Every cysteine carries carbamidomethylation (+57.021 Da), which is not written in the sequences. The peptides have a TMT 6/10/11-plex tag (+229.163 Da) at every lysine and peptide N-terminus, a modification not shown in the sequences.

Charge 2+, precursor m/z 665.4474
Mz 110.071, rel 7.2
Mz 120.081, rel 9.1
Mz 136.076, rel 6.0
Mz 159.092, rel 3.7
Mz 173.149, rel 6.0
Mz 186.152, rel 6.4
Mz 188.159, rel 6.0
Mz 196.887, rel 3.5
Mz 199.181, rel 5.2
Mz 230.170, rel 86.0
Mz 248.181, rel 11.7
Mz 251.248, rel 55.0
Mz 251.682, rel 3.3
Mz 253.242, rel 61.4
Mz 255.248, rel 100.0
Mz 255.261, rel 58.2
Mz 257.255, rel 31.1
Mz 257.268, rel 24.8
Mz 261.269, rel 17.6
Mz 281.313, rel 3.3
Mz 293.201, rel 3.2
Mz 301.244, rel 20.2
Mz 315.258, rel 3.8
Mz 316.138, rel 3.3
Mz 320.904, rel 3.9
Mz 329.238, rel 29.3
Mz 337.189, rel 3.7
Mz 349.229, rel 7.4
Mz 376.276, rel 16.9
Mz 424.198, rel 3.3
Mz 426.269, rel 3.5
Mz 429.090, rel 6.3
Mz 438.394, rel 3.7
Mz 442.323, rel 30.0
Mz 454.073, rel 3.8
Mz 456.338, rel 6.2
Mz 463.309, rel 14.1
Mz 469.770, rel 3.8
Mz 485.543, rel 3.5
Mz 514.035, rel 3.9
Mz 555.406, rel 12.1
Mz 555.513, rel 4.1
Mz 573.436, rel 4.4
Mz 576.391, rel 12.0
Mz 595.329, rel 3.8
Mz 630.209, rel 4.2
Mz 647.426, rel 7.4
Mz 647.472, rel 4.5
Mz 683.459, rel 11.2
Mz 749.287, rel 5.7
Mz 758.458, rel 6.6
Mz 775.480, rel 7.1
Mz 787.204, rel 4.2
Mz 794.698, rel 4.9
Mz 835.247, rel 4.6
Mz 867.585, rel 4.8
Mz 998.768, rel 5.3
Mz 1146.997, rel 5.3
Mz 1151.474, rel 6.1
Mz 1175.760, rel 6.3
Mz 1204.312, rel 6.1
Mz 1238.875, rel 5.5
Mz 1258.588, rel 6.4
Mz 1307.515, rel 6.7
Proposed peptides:
1. VLLQALSK: almost certain, 99%
PTMs: only the fixed ones
Calculated mass: 1328.8797 Da
Precursor error: +0.4 ppm
Bonds covered: 7 of 7
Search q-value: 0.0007
From protein: Protein farnesyltransferase/geranylgeranyltransferase type-1 subunit alpha (A0A3Q2G4R8)
Residues: 115-122
Neutral mass: 1328.880 Da
Interpreted peaks: 230.170: tag ion | 301.244: a1+ | 329.238: b1+ | 376.276: y1+ | 426.269: int LLQA | 442.323: b2+ | 463.309: y2+ | 555.406: b3+ | 576.391: y3+ | 647.426: y4+ | 683.459: b4+ | 758.458: y5-NH3+ | 775.480: y5+ | 867.585: b6+

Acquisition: Material from Cyprinodon variegatus was analysed. Conditions of this sample: run type: fraction series; material: liver; sex: male; TMT mix: 5 ethinyl estradiol 100 ng/L pools and 5 solvent control (DMSO) pools; time: 7 days exposure. Proteolysis: trypsin. Instrument = LTQ Orbitrap Elite.